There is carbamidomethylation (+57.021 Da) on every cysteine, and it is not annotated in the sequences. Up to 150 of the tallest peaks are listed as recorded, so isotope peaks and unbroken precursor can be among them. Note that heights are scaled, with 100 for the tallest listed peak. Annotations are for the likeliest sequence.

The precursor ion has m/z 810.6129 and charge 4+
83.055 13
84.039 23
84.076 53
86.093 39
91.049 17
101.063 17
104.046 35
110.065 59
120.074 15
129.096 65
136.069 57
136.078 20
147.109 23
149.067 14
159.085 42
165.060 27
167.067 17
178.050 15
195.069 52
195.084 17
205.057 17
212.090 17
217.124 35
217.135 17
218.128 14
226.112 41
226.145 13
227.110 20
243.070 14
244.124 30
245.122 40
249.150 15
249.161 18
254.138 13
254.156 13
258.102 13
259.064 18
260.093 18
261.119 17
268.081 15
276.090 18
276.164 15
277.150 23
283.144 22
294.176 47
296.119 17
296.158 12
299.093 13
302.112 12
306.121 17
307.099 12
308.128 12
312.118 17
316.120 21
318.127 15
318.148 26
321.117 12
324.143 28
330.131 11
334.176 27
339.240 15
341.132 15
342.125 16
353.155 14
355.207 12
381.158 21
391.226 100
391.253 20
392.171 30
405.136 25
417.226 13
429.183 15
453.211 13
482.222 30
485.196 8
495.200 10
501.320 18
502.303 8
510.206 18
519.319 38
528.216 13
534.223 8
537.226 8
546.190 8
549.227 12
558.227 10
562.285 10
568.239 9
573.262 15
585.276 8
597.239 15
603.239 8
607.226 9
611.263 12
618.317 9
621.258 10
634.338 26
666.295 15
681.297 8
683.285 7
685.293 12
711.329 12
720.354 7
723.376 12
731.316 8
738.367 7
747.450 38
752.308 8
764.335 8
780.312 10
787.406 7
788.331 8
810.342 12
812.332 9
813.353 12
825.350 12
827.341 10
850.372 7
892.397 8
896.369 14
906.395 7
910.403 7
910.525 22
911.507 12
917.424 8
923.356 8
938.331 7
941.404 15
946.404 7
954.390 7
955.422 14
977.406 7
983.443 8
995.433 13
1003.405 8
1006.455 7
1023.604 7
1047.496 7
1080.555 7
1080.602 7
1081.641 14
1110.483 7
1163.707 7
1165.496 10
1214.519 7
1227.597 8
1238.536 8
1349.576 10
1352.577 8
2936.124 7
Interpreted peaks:
294.176,y2
519.319,y4
747.450,y6
1023.604,y8
1080.602,y9
405.136,b3
977.406,b9
277.150,y2-NH3
501.320,y4-H2O
502.303,y4-NH3
546.190,b5-NH3
136.078,imm(Y)
Call: M[Oxidation]QEASNGKDT[Phospho]MTGHWEIM[Oxidation]GLYIDKPFK
Chance of being right: 25%
Other candidates: M[Oxidation]QEASNGKDTM[Oxidation]TGHWEIMGLY[Phospho]IDKPFK [20%]; M[Oxidation]QEAS[Phospho]NGKDTM[Oxidation]TGHWEIMGLYIDKPFK [5%]; MQEASNGKDT[Phospho]M[Oxidation]TGHWEIM[Oxidation]GLYIDKPFK [5%]; something unlisted [45%]
Localization is not certain.
Precursor neutral mass: 3238.422 Da

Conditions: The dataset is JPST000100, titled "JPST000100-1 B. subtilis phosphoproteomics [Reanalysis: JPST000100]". Origin (species): Bacillus subtilis. Sample conditions: extract: phosphopeptide enrichment. The peptides come from proteins digested with trypsin. The spectra were recorded on TripleTOF 5600.